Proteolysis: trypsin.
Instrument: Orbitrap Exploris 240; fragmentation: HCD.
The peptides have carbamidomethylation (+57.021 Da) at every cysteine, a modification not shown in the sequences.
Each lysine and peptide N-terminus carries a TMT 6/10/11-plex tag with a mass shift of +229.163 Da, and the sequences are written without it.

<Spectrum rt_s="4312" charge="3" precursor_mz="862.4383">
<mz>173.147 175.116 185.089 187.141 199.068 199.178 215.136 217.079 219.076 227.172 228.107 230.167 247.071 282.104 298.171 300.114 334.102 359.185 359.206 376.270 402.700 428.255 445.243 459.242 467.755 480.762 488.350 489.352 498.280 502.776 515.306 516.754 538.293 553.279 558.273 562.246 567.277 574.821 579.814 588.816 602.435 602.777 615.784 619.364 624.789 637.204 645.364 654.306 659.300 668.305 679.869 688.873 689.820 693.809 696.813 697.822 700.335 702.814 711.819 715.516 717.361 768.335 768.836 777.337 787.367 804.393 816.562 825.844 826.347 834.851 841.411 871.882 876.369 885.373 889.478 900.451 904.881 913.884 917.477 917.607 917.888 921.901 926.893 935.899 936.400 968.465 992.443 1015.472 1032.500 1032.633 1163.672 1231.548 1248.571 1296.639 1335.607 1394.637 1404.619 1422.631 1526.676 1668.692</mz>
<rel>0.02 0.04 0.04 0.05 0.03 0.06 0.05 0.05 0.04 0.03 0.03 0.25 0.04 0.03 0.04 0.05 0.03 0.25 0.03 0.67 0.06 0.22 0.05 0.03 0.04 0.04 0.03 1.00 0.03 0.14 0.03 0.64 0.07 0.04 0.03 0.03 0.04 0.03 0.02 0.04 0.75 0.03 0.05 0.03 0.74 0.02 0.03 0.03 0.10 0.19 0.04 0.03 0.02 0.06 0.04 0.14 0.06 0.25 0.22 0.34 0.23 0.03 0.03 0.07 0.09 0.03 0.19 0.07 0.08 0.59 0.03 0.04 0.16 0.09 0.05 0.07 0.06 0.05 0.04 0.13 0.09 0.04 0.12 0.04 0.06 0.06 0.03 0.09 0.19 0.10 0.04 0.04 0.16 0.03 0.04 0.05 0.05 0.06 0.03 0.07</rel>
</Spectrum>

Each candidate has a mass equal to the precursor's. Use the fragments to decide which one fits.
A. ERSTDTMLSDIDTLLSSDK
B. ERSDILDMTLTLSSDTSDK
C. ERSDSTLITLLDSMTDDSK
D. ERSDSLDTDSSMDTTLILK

Candidate D, ERSDSLDTDSSMDTTLILK. b and y ions matched in the spectrum: 3 for A, 6 for B, 7 for C and 31 for D.

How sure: 99%
Peak annotations:
| m/z | ion |
|---|---|
| 376.27 | y1 |
| 489.35 | y2 |
| 602.44 | y3 |
| 715.52 | y4 |
| 816.56 | y5 |
| 917.61 | y6 |
| 1032.63 | y7 |
| 1163.67 | y8 |
| 359.21 | b1 |
| 515.31 | b2 |
| 717.36 | b4 |
| 359.19 | b4^2+ |
| 804.39 | b5 |
| 402.70 | b5^2+ |
| 917.48 | b6 |
| 459.24 | b6^2+ |
| 1032.50 | b7 |
| 516.75 | b7^2+ |
| 567.28 | b8^2+ |
| 1248.57 | b9 |
| 624.79 | b9^2+ |
| 1335.61 | b10 |
| 668.31 | b10^2+ |
| 1422.63 | b11 |
| 711.82 | b11^2+ |
| 777.34 | b12^2+ |
| 1668.69 | b13 |
| 834.85 | b13^2+ |
| 885.37 | b14^2+ |
| 935.90 | b15^2+ |
| 992.44 | b16^2+ |
| 498.28 | b2-NH3 |
| 700.34 | b4-NH3 |
| 787.37 | b5-NH3 |
| 900.45 | b6-NH3 |
| 1015.47 | b7-NH3 |
| 558.27 | b8-H2O^2+ |
| 1231.55 | b9-NH3 |
| 615.78 | b9-H2O^2+ |
| 659.30 | b10-H2O^2+ |
| 1404.62 | b11-H2O |
| 702.81 | b11-H2O^2+ |
| 768.34 | b12-H2O^2+ |
| 825.84 | b13-H2O^2+ |
| 876.37 | b14-H2O^2+ |
| 926.89 | b15-H2O^2+ |
| 889.48 | a6 |
| 1394.64 | a11 |
| 187.14 | internal TL-CO |
| 199.07 | internal DT-H2O |
| 199.18 | internal LI-CO |
| 215.14 | internal TL |
| 217.08 | internal DT |
| 219.08 | internal SM |
| 227.17 | internal LI |
| 247.07 | internal MD |
| 334.10 | internal SMD |
| 230.17 | cleaved tag |
| 768.84 | b12-H2O^2+ M+1 |
| 826.35 | b13-H2O^2+ M+1 |
| 936.40 | b15^2+ M+1 |